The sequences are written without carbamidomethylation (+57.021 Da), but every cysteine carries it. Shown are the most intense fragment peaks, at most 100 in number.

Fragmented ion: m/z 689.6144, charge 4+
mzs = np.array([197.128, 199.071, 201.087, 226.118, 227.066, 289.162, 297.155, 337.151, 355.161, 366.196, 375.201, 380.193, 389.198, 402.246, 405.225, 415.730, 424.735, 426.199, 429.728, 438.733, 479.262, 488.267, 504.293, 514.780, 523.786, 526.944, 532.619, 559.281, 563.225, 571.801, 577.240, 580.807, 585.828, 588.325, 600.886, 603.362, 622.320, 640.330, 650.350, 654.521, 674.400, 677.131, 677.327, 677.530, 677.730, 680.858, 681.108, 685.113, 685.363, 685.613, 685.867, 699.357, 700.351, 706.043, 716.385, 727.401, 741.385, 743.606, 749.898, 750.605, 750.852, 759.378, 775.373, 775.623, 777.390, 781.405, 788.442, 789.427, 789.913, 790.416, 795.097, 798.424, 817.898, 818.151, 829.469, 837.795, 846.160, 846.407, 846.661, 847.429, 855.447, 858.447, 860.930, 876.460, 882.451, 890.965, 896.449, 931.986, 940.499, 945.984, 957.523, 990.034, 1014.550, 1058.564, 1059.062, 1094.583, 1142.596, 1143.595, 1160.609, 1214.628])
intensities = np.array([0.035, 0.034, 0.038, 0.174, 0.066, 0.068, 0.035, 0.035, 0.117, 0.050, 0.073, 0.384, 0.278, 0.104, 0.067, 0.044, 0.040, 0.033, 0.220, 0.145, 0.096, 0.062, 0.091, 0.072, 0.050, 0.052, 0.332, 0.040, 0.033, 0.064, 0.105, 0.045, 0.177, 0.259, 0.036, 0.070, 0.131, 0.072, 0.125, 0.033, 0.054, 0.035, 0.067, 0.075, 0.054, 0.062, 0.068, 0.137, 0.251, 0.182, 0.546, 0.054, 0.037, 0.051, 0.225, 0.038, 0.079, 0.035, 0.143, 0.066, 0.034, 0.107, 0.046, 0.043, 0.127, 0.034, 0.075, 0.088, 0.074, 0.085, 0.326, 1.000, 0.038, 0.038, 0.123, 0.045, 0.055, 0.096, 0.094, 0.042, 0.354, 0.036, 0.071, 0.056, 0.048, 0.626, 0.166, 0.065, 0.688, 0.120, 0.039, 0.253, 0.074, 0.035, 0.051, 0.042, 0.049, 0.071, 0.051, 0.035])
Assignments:
* 197.13 = internal-PV
* 201.09 = internal-AE
* 226.12 = internal-PQ
* 227.07 = b2-H2O
* 297.16 = internal-PQA
* 355.16 = b3-H2O
* 380.19 = b7-H2O++
* 389.20 = b7++
* 405.23 = internal-PVAH
* 426.20 = internal-PQAE
* 429.73 = b8-H2O++
* 438.73 = b8++
* 479.26 = b9-H2O++
* 488.27 = b9++
* 504.29 = internal-PVAHV
* 514.78 = b10-H2O++
* 523.79 = b10++
* 532.62 = y13+++
* 571.80 = b11-H2O++
* 580.81 = b11++
* 585.83 = y9++
* 603.36 = internal-PVAHVV
* 622.32 = b6-H2O
* 640.33 = b6
* 650.35 = y10++
* 685.11 = parent-H2O++++
* 685.36 = parent-NH3++++
* 685.61 = parent-NH3++++ iso1
* 685.87 = y11++
* 706.04 = y18+++
* 727.40 = y5-NH3
* 741.39 = y12-NH3++
* 749.90 = y12++
* 759.38 = b7-H2O
* 777.39 = b7
* 789.91 = y13-NH3++
* 790.42 = y13-NH3++ iso1
* 795.10 = y21+++
* 798.42 = y13++
* 837.80 = y22+++
* 855.45 = y14++
* 858.45 = b8-H2O
* 876.46 = b8
* 882.45 = y15-NH3++
* 890.97 = y15++
* 931.99 = y16-NH3++
* 940.50 = y16++
* 957.52 = b9-H2O
* 990.03 = y17++
* 1058.56 = y18++
* 1059.06 = y18++ iso1
* 1142.60 = b11-H2O
* 1160.61 = b11
Peptide call: [Acetyl]-SDKPVAHVVANPQAEGQLQWLNRR - secure
PTMs: acetylation on the N-terminus
Elemental formula: C120H191N39O36
Intensity explained: 73%
Bonds covered: 12 of 23
Residues the ladder does not order: S1-D2, P4-A6, G16-R24

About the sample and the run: The origin of the sample is Homo sapiens. Sample details: strain: A549; material: cells; treatment: TNF-alpha; extract: FLAG-TNF receptor complex pull-down, in-gel digestion; method: SILAC labelling; fraction: 8. Frag. method: HCD.